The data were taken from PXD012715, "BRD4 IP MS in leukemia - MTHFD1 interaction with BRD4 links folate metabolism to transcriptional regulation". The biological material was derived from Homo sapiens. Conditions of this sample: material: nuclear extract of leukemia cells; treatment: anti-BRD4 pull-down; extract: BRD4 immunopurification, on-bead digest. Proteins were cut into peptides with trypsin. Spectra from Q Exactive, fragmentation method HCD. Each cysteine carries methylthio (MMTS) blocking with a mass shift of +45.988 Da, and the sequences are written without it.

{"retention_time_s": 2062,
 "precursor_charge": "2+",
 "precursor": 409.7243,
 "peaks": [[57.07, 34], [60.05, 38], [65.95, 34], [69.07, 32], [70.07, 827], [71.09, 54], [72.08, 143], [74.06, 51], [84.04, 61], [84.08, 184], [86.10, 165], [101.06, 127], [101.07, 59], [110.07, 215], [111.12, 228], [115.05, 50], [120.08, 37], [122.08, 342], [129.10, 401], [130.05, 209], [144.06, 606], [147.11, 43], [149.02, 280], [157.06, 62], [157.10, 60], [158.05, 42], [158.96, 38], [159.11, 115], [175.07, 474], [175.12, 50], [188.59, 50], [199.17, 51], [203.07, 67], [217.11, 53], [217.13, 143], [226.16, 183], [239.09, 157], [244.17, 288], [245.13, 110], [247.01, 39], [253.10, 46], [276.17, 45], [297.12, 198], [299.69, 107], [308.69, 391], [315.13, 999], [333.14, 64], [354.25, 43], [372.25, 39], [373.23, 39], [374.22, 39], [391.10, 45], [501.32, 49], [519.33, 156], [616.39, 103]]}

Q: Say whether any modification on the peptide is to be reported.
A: No, nothing to report.

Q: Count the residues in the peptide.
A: The peptide is 7 residues long.

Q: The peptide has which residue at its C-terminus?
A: Lysine, i.e. K.

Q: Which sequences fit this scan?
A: DSPFKPK
Reliability: near certain

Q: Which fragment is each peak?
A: imm. S 60.05, imm. P 70.07, imm. K-17 84.08, imm. F 120.08, y1-18 129.10, y1 147.11, a2 175.07, b2 203.07, y2-18 226.16, y2 244.17, y5^2 308.69, y3-18 354.25, internal PFK 373.23, y4-18 501.32, y4 519.33

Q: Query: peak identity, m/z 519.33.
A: m/z 519.33 = y4; the last 4 residues (FKPK), charge 1+.

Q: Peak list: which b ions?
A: b2.

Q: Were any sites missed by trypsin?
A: Zero.

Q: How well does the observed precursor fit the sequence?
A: Calculated m/z: 409.7240; error: +0.8 ppm.